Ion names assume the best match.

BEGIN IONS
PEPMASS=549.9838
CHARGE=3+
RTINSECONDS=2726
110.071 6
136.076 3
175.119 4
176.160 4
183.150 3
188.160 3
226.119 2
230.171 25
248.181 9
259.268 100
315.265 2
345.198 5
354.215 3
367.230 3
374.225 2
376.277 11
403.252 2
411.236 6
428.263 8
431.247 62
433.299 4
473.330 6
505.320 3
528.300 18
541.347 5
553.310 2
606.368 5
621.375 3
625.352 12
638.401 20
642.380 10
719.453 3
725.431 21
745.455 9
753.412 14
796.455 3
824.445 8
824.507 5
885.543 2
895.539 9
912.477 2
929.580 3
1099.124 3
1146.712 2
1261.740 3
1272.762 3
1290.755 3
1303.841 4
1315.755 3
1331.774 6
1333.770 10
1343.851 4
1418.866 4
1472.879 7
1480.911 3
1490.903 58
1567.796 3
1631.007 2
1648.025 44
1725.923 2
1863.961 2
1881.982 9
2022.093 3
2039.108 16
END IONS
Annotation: 175.119 [y1+], 230.171 [intact tag], 354.215 [y3-NH3+], 374.225 [b2+], 403.252 [a3+], 411.236 [y4-NH3+], 428.263 [y4+], 431.247 [b3+], 528.300 [b4+], 541.347 [y5+], 621.375 [y6-NH3+], 625.352 [b5+], 638.401 [y6+], 725.431 [y7+], 753.412 [b6+], 796.455 [a7+], 824.445 [b7+], 824.507 [y8+], 895.539 [y9+]
Match: (tmt)-SGGPPQAVSPIGPVR
Conf.: 0.99
Modifications: a TMT 6/10/11-plex tag on the N-terminus | Molecular formula: C70[13C]4H123N20[15N]O21 | Theoretical neutral mass: 1646.9307 Da | Intensity explained: 36% | Cleavages seen: 11 of 14 | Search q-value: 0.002 | Neutral mass: 1646.930 Da | Specificity: one end was not made by the enzyme

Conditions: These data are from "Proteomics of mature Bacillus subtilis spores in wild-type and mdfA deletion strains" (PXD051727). Sample: Bacillus subtilis PY79. Digestion of the proteins employed trypsin. Spectra were acquired on Orbitrap Fusion.